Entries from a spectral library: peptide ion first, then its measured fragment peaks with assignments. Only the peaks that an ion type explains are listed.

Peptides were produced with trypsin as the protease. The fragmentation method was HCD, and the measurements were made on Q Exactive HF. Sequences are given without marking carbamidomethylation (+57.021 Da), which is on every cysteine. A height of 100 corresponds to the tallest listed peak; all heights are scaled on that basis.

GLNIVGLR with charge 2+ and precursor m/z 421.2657
143.12	100	a2
171.11	44	b2
175.12	21	y1
285.16	18	b3
345.22	28	y3
444.29	51	y4
557.38	17	y5
654.39	8	y6-NH3
671.42	33	y6
Reliability: confident, 98%